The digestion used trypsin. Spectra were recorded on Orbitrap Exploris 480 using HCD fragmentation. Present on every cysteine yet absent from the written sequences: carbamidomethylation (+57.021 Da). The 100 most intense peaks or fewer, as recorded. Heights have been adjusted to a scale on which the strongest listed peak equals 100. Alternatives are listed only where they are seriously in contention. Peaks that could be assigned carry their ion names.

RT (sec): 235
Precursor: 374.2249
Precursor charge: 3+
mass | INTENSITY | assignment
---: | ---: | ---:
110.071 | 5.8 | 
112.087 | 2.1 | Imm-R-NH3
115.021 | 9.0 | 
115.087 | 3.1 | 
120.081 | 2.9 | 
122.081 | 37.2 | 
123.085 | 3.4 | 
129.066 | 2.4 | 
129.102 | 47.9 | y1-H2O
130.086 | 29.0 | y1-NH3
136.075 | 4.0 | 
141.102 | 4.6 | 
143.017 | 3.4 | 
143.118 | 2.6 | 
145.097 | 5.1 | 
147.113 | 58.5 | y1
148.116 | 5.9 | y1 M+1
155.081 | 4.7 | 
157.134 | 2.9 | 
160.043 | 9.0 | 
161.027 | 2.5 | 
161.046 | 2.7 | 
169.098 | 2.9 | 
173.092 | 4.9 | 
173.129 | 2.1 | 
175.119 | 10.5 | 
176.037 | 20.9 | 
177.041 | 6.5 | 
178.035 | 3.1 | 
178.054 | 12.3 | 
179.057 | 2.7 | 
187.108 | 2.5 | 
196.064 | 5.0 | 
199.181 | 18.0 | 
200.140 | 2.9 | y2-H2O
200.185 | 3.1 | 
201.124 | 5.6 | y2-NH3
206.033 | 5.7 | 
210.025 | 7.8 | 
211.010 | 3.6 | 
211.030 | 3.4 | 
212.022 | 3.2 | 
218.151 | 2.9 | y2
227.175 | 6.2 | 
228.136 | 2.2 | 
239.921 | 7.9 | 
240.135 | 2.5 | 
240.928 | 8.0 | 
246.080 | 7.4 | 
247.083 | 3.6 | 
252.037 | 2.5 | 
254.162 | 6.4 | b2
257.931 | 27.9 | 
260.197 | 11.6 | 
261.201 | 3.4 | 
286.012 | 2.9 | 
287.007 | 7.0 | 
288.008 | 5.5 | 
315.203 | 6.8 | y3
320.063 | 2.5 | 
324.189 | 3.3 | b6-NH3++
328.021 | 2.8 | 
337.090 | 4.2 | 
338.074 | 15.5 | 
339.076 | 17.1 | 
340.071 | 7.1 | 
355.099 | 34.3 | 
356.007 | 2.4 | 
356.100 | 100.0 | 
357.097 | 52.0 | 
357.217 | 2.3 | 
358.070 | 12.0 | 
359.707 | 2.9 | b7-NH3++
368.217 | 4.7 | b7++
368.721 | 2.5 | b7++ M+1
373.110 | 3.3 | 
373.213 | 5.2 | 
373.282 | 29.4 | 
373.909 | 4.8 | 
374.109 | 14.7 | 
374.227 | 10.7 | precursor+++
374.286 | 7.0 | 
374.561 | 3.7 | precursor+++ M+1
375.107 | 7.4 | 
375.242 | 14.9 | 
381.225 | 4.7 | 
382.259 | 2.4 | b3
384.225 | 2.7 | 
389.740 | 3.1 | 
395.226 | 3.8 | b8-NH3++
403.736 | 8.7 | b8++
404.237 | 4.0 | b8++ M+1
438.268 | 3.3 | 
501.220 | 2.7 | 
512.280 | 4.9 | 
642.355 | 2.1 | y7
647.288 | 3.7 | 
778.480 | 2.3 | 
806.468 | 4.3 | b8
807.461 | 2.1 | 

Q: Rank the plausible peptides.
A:
1. RPKPGQAAPAK [99%]

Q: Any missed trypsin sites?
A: The peptide contains none.

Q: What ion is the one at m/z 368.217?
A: For m/z 368.217, the assignment is b7++: the first 7 residues (RPKPGQA), charge 2+.